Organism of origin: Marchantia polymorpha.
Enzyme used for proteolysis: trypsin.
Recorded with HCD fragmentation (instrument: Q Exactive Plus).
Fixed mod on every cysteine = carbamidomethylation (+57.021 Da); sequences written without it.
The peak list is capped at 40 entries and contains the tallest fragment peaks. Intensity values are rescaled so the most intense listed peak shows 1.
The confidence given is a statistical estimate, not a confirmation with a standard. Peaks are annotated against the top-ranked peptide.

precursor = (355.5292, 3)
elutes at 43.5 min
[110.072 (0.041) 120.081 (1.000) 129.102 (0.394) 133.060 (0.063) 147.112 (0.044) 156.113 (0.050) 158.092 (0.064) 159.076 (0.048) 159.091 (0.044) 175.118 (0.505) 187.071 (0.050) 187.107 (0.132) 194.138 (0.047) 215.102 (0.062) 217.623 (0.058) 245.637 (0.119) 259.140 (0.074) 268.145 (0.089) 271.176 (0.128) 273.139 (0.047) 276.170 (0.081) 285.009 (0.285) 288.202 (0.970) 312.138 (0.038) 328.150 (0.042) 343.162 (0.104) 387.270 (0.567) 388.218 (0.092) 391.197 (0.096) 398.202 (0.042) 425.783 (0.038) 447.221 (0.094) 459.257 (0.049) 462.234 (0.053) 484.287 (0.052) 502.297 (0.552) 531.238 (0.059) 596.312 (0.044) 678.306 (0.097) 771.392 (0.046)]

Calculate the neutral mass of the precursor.
Take the m/z, subtract 1.00728, multiply what remains by 3, and you get 1063.566 Da.

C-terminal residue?
It is arginine (R).

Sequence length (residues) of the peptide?
Residue count: 9.

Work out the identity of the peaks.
{"120.081": "imm. F", "158.092": "y1-NH3", "159.076": "DA-CO internal", "175.118": "y1", "187.071": "DA internal", "187.107": "DV-CO internal", "194.138": "y3++", "215.102": "DV internal", "259.140": "b2-NH3", "271.176": "y2-NH3", "273.139": "b5-H2O++", "276.170": "b2", "288.202": "y2", "387.270": "y3", "391.197": "b3", "459.257": "y8++", "462.234": "b4", "484.287": "y4-H2O", "502.297": "y4", "678.306": "b6", "771.392": "y7-H2O"}

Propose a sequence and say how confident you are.
FKDATDVLR - secure

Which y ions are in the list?
y1, y2, y3, y4 and y8.